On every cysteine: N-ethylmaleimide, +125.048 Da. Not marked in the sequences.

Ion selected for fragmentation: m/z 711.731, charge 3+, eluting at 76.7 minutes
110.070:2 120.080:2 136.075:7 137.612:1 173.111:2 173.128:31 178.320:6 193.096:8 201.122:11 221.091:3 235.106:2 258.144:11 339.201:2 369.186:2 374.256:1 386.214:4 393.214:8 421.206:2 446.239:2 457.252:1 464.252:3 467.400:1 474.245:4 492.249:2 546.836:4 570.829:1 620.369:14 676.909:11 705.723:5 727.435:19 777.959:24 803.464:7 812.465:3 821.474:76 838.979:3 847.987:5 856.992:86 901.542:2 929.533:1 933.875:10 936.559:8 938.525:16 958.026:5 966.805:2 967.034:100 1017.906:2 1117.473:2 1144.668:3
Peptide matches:
#1 SLGYASTTIFRPGLLVAPGGR	very high, 99%
Modified residues: none
Chemical formula: C97H157N27O27
Explained intensity: 91%
Bonds covered: 12 of 20
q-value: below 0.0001
Stretches of unproven order: S1-L2, P12-V16, P18-R21
Ions assigned:
  120.080 imm(F)
  136.075 imm(Y)
  173.128 a2
  193.096 int GY-CO
  201.122 b2
  221.091 int GY
  235.106 int YA
  258.144 b3
  369.186 y4-NH3
  386.214 y4
  393.214 a4
  421.206 b4
  457.252 y5
  464.252 a5
  492.249 b5
  546.836 y11 2+
  620.369 y12 2+
  676.909 y13 2+
  705.723 parent-H2O 3+
  727.435 y14 2+
  777.959 y15 2+
  812.465 y16-H2O 2+
  821.474 y16 2+
  838.979 b16 2+
  847.987 y17-H2O 2+
  856.992 y17 2+
  936.559 y10
  938.525 y18 2+
  958.026 y19-H2O 2+
  967.034 y19 2+

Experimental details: Species in the dataset: Yarrowia lipolytica and Rhodotorula toruloides. Sample conditions: strain: IFO0880; material: cells; method: label-free data-dependent acquisition, Orbitrap Fusion Lumos. The peptides come from proteins digested with trypsin. The technique used to fragment the peptides was HCD.